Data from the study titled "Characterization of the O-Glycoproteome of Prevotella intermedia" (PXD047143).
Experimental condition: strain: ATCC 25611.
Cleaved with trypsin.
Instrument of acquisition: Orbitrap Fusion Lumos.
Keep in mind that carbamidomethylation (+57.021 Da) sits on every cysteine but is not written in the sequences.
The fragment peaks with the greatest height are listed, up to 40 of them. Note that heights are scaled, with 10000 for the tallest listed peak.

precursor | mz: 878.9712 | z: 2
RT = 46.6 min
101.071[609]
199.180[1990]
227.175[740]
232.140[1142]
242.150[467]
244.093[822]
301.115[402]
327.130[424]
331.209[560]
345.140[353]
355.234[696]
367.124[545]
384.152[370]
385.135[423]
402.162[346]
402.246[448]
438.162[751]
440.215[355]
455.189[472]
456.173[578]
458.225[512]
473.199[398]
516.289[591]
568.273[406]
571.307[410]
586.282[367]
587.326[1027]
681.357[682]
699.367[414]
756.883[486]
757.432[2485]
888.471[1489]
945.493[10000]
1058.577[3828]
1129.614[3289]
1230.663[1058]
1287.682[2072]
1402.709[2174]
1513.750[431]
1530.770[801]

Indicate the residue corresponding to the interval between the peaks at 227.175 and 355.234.
Delta = 128.059; match: glutamine (Q) (residue mass 128.059).

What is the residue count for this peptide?
Length: 18 residues.

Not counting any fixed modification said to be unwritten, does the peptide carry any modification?
No, none.

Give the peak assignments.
{"y2 +GR": 232.140, "y3 +V": 331.209, "y4 +A": 402.246, "y5 +N": 516.289, "y6 +A": 587.326, "y8 +GL": 757.432, "y9 +M": 888.471, "y10 +G": 945.493, "y11 +I": 1058.577, "y12 +A": 1129.614, "y13 +T": 1230.663, "y14 +G": 1287.682, "y15 +D": 1402.709, "y16 +Q": 1530.770, "b2 +LI": 227.175, "b3 +Q": 355.234, "b7": 699.367, "y16-NH3": 1513.750, "y16-H2O 2+": 756.883, "b7-H2O": 681.357, "a2": 199.180, "int(IQ)": 242.150, "int(QD)": 244.093, "int(QDG)": 301.115, "int(DGTA)": 345.140, "int(QDGT)": 402.162, "immonium Q": 101.071}

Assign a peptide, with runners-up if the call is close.
LIQDGTAIGMGLANAVGR (confidence 99%)